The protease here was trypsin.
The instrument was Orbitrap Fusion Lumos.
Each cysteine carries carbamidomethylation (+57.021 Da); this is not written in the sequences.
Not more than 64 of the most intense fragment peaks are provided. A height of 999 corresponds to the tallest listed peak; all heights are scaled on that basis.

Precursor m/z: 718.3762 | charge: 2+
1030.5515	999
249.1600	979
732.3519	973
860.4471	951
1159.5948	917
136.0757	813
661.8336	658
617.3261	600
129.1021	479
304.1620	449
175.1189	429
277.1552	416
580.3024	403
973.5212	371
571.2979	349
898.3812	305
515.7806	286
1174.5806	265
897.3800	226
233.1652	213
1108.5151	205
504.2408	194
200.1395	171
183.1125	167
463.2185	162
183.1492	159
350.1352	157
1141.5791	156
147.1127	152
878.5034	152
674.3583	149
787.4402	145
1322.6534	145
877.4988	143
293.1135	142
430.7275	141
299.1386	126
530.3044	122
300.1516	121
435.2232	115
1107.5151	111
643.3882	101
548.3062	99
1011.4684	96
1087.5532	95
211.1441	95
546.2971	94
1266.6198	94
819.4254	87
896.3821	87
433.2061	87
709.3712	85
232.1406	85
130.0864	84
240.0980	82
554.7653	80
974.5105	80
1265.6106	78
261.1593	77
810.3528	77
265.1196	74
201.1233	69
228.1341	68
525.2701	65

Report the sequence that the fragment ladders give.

The neutral mass calculated from the precursor m/z 718.3762 and charge 2+ is 1434.738 Da.

Reading the y ions from the C-terminus, with water plus a proton (19.018) as the start:
y1 175.1189: +156.1011 = R
y2 304.1620: +129.0431 = E
y3 433.2061: +129.0441 = E
y4 504.2408: +71.0347 = A
y5 617.3261: +113.0853 = L/I
y6 732.3519: +115.0258 = D
y7 860.4471: +128.0952 = K
y9 1030.5515: +170.1044 = a gap that fits A + V, or G + L/I (order open)
y10 1159.5948: +129.0433 = E
y11 1322.6534: +163.0586 = Y
Last y -> MH+ (whole peptide): 113.09 = L/I

From the N-terminus, the b series, with one proton (1.007) as its origin:
b2 277.1552: +276.1479 = a gap that fits L/I + Y (order open)
b(n) 463.2185: +186.0633 = a gap that fits W, or A + D, or E + G (order open)
b(n) 819.4254: +356.2069 = a gap of unknown composition

Given the precursor mass, the b ion at 463.2185 and the y ion at 1030.5515 break bonds that are 57.02 apart: G
Given the precursor mass, the b ion at 463.2185 and the y ion at 860.4471 break bonds that are 113.09 apart: L/I

We match the spectrum to LYEGLKDLAEER, calculated mass 1434.735 Da. The mass differences alone cannot distinguish L from I.

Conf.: 0.99
Marked peaks:
1030.5515  y9
249.1600  a2
732.3519  y6
860.4471  y7
1159.5948  y10
136.0757  imm. Y
661.8336  y11++
617.3261  y5
304.1620  y2
175.1189  y1
277.1552  b2
580.3024  y10++
571.2979  y10-H2O++
515.7806  y9++
504.2408  y4
463.2185  b4
350.1352  internal-YEG
1141.5791  y10-H2O
1322.6534  y11
293.1135  internal-YE
430.7275  y7++
435.2232  a4
819.4254  b7
433.2061  y3
709.3712  precursor-H2O++
265.1196  internal-YE-CO